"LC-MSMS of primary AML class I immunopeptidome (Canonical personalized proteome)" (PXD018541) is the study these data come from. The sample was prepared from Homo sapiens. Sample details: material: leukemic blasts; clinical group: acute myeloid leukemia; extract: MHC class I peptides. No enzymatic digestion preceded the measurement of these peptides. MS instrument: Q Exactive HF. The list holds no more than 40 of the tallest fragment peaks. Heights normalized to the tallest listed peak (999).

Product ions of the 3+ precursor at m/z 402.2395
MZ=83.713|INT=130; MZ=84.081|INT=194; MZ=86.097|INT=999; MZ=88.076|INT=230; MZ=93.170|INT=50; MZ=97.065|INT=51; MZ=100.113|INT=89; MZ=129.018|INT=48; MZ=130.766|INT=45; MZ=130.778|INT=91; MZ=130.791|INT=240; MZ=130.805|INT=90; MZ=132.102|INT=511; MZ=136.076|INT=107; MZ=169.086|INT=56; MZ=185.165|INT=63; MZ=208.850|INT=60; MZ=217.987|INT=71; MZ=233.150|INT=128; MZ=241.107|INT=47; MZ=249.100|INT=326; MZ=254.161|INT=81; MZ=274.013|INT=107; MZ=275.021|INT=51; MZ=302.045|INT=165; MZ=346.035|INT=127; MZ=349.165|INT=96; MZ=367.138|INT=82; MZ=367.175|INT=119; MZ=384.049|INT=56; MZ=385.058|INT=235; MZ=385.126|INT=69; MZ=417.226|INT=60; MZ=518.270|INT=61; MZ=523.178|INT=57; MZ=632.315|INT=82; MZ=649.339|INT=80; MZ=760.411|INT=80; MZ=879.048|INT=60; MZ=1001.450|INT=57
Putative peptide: RPYTNKVITL
Probability correct: 0.99
PTMs: none
Precursor mass error: -0.7 ppm
Share of listed intensity explained: 43%
Bonds covered: 7 of 9
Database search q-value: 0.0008
Residues the ladder does not order: R1-P2, V7-I8
Explained peaks:
84.081: immonium K-NH3
86.097: immonium L/I
132.102: y1
136.076: immonium Y
233.150: y2
254.161: b2
417.226: b3
518.270: b4
632.315: b5
760.411: b6